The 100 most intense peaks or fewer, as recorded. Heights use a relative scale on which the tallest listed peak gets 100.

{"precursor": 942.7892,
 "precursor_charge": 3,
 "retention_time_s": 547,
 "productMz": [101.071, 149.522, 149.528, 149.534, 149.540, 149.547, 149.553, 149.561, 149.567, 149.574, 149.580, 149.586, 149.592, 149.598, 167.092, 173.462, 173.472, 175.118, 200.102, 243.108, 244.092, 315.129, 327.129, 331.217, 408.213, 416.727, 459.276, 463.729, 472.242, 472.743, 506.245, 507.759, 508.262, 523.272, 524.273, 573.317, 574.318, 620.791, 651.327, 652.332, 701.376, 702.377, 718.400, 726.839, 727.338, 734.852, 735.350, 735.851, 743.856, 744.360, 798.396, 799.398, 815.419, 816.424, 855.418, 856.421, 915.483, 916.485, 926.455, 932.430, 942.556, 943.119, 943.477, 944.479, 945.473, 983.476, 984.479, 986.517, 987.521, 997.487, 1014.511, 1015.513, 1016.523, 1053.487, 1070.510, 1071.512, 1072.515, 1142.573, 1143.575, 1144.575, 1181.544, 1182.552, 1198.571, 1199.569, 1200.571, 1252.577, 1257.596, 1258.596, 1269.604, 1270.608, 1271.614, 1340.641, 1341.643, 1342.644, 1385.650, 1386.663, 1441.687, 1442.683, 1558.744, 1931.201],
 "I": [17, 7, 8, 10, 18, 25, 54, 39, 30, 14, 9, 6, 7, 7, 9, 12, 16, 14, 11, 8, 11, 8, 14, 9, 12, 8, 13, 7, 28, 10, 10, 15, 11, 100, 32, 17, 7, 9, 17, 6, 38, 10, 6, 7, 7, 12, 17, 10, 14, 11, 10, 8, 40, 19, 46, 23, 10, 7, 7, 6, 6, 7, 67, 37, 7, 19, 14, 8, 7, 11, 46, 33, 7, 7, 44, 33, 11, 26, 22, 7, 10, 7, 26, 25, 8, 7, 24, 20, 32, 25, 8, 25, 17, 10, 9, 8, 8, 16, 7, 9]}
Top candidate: (+229.16)-TQNQNQAQDQTAAQSQGFQPGH(+57.02)R - probable, 90%
PTMs: a TMT 6/10/11-plex tag on the N-terminus and carbamidomethylation on H22
Theoretical neutral mass: 2825.3392 Da
Share of listed intensity explained: 62%
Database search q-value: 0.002
Taxon: Chaetomium thermophilum
Order not shown by the fragments: Q6-A7, P20-H22
Fragment assignments:
* 523.27 = y4
* 1014.51 = b7
* 855.42 = y7
* 1070.51 = y9
* 815.42 = b5
* 701.38 = b4
* 1071.51 = y9 isotope
* 1015.51 = b7 isotope
* 524.27 = y4 isotope
* 1269.60 = y11
* 1198.57 = y10
* 1142.57 = b8
* 1270.61 = y11 isotope
* 1340.64 = y12
* 1199.57 = y10 isotope
* 1257.60 = b9
* 856.42 = y7 isotope
* 1143.58 = b8 isotope
* 1258.60 = b9 isotope
* 983.48 = y8
* 816.42 = b5 isotope
* 573.32 = b3
* 1341.64 = y12 isotope
* 101.07 = Q immonium
* 651.33 = y5
* 175.12 = y1
* 984.48 = y8 isotope
* 459.28 = b2
* 244.09 = int QD
* 200.10 = int QA
* 997.49 = b7-NH3
* 1072.52 = y9 2nd isotope
* 1342.64 = y12 2nd isotope
* 506.25 = y4-NH3
* 702.38 = b4 isotope
* 798.40 = y6
* 1181.54 = y10-NH3
* 331.22 = b1
* 1385.65 = b10
* 1386.66 = b10 isotope
* 315.13 = int AQD
* 1441.69 = y13
* 243.11 = int QN
* 799.40 = y6 isotope
* 1271.61 = y11 2nd isotope
* 1200.57 = y10 2nd isotope
* 986.52 = a7
* 1053.49 = y9-NH3
* 1144.58 = b8 2nd isotope
* 987.52 = a7 isotope
* 1182.55 = y10-NH3 isotope
* 1252.58 = y11-NH3
* 926.46 = b6-NH3
* 1016.52 = b7 2nd isotope
* 574.32 = b3 isotope
* 652.33 = y5 isotope

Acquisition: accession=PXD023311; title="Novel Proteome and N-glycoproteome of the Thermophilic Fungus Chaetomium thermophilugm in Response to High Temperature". Sample from Thermochaetoides thermophila. enzyme=trypsin. MS/MS on Q Exactive Plus, fragmentation by HCD.